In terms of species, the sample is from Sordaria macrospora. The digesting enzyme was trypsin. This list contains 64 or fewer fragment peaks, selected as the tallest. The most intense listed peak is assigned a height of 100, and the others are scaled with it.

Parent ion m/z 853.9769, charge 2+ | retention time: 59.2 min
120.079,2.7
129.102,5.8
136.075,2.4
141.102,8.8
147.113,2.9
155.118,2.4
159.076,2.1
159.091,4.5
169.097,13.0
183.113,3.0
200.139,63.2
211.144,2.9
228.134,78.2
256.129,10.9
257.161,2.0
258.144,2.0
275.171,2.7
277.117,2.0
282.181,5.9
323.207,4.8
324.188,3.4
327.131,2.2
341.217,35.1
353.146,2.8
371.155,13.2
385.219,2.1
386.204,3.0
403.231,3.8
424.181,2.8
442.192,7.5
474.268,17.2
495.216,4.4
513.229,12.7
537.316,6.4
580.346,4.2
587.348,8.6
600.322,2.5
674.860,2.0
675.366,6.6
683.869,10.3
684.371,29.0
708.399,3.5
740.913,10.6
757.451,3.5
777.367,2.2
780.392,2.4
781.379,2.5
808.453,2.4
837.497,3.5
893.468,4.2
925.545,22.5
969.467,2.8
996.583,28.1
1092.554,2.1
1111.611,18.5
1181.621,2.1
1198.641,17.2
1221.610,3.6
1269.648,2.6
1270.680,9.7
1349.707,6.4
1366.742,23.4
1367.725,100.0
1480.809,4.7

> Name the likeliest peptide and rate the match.
NILPASN(+0.98)AAPGLIAQQK
ID confidence: 99%

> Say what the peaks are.
147.113 y1
275.171 y2
403.231 y3
474.268 y4
587.348 y5
757.451 y7
925.545 y9
996.583 y10
1111.611 y11
1198.641 y12
1366.742 y14
683.869 y14(2+)
228.134 b2
341.217 b3
129.102 y1-H2O
257.161 y2-H2O
258.144 y2-NH3
385.219 y3-H2O
386.204 y3-NH3
1181.621 y12-NH3
1349.707 y14-NH3
674.860 y14-H2O(2+)
323.207 b3-H2O
324.188 b3-NH3
200.139 a2
141.102 internal PA-CO
159.076 internal AS
169.097 internal PA
211.144 internal LP
256.129 internal PAS
282.181 internal LPA
371.155 internal PASN(+0.98)
442.192 internal PASN(+0.98)A
513.229 internal PASN(+0.98)AA
580.346 internal PGLIAQ

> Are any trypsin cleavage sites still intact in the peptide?
No site was missed.

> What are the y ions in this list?
y1, y2, y3, y4, y5, y7, y9, y10, y11, y12 and y14.

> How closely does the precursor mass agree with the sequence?
The theoretical m/z is 853.9754, which gives an error of +1.7 ppm.

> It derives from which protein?
RPEL repeat protein (SMACR_07386, A0A8S8ZGV9), residues 49 to 65.